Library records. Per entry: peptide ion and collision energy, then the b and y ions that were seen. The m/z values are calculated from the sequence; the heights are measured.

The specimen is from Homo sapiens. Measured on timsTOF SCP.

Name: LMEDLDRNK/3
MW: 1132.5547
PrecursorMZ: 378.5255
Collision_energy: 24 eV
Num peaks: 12
245.132 42 b2
261.156 67 y2
323.188 56 y5(2+)
380.701 100 y6(2+)
417.257 48 y3
445.222 76 y7(2+)
494.232 52 b8(2+)
510.743 96 y8(2+)
532.284 83 y4
645.368 48 y5
760.395 45 y6
889.437 64 y7

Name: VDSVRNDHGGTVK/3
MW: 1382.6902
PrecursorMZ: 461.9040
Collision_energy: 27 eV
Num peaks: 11
215.103 52 b2
404.250 62 y4
461.272 19 y5
492.254 48 y9(2+)
519.242 100 b10(2+)
541.789 62 y10(2+)
569.765 91 b11(2+)
585.305 63 y11(2+)
598.331 38 y6
642.818 43 y12(2+)
786.374 31 b7

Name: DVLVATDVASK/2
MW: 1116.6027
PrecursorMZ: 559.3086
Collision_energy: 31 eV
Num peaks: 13
215.103 27 b2
234.145 47 y2
305.182 19 y3
328.187 39 b3
404.250 36 y4
427.255 58 b4
519.277 66 y5
599.340 24 b6
620.325 45 y6
691.362 100 y7
790.430 61 y8
813.435 19 b8
903.515 30 y9

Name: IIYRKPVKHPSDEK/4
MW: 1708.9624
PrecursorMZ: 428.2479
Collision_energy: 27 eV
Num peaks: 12
356.667 67 y6(2+)
391.182 35 y3
420.714 89 y7(2+)
478.214 100 y4
518.775 53 y9(2+)
568.359 55 b9(2+)
575.267 96 y5
660.401 21 b11(2+)
660.873 6 y11(2+)
674.435 49 b5
712.326 43 y6
840.421 36 y7

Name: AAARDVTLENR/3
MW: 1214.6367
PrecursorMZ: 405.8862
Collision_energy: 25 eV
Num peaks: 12
289.162 100 y2
370.220 49 b4
418.204 88 y3
485.247 25 b5
501.770 70 y8(2+)
531.289 65 y4
537.289 84 y9(2+)
572.807 41 y10(2+)
584.315 42 b6
632.336 51 y5
685.363 65 b7
846.432 38 y7

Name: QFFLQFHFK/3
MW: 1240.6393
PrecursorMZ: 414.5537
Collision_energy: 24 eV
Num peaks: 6
294.181 77 y2
423.203 93 b3
431.240 100 y3
578.309 98 y4
706.367 45 y5
819.451 45 y6

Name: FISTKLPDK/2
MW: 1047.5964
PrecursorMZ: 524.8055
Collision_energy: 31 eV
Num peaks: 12
261.160 21 b2
262.140 32 y2
348.192 35 b3
359.193 100 y3
472.277 31 y4
577.334 33 b5
600.372 40 y5
690.419 23 b6
701.419 19 y6
787.471 27 b7
788.451 82 y7
901.535 37 y8

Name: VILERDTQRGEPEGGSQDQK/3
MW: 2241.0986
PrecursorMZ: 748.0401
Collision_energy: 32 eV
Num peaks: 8
275.171 70 y2
649.347 78 b11(2+)
662.310 70 y6
719.332 62 y7
726.414 31 b6
758.853 55 y14(2+)
819.416 55 b15(2+)
984.474 100 b18(2+)